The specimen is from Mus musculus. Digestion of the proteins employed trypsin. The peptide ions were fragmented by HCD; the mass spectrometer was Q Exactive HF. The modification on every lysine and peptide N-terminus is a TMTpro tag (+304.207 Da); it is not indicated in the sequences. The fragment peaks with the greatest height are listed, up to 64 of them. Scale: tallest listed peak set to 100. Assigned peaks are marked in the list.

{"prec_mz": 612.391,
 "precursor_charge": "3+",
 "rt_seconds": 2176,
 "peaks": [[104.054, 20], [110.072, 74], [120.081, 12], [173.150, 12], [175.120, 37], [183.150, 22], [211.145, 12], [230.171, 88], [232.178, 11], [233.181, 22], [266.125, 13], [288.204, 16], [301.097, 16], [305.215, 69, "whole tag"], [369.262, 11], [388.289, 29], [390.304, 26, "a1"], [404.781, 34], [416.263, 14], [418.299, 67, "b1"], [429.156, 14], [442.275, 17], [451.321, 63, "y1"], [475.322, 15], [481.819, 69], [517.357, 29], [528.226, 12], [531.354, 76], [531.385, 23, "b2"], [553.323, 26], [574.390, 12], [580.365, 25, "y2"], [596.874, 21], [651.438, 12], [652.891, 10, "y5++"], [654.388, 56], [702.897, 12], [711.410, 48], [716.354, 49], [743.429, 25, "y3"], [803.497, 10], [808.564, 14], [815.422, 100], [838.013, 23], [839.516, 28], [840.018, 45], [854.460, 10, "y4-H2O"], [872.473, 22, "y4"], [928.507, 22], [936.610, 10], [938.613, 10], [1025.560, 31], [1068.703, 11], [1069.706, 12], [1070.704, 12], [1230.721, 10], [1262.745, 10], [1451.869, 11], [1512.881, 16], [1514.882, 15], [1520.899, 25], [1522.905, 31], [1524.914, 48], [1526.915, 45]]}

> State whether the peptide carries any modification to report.
No, none to report.

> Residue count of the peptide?
7 residues long.

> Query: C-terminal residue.
K, that is, lysine.

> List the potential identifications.
LLKEYEK
Match probability: 99%

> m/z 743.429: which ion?
m/z 743.429 represents y3, namely the last 3 residues (YEK), charge 1+.

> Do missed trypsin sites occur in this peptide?
1: after K3.